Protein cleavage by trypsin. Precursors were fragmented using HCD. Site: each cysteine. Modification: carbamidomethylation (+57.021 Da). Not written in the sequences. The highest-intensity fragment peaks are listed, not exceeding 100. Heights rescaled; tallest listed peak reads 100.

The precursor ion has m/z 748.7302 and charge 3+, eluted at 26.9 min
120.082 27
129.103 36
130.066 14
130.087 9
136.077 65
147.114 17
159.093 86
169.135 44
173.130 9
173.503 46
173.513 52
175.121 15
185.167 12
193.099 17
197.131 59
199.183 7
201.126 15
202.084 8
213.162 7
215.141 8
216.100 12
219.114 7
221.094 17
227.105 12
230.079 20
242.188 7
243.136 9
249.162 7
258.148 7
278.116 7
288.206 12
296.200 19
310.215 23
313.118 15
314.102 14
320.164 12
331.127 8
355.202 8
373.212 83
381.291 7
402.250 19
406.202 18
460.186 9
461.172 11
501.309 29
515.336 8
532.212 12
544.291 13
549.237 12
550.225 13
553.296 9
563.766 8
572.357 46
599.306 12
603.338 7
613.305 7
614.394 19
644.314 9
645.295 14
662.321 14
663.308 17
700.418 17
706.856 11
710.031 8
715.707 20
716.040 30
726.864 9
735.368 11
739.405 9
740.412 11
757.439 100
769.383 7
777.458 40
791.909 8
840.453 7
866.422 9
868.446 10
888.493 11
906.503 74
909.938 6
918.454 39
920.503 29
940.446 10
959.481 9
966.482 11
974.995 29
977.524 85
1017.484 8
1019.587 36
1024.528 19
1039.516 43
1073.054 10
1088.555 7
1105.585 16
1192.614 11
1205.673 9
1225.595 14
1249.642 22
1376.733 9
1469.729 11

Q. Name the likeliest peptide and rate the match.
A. VPVLSQDEGNWLEYLKPEK (confidence 99%)

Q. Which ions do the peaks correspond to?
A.
129.10: y1-H2O
130.09: y1-NH3
136.08: immonium Y
147.11: y1
159.09: immonium W
169.14: a2
173.13: internal LS-CO
185.17: internal VL-CO
197.13: b2
201.13: internal LS
213.16: internal VL
215.14: internal LE-CO
216.10: internal SQ
227.11: internal PE
242.19: internal LK
243.14: internal LE
258.15: y2-H2O
296.20: b3
310.22: internal PVL
313.12: internal SQD-H2O
331.13: internal SQD
355.20: y3-H2O
373.21: y3
406.20: internal LEY
501.31: y4
603.34: y9 2+
614.39: y5
715.71: y18 3+
716.04: y18 3+ 13C
739.41: b7
777.46: y6
840.45: a8
866.42: y14-NH3 2+
868.45: b8
888.49: y7-H2O
906.50: y7
909.94: y15-NH3 2+
918.45: y15 2+
966.48: y16-NH3 2+
975.00: y16 2+
1019.59: y8
1024.53: y17 2+
1039.52: b10
1073.05: y18 2+
1205.67: y9
1225.60: b11
1376.73: y11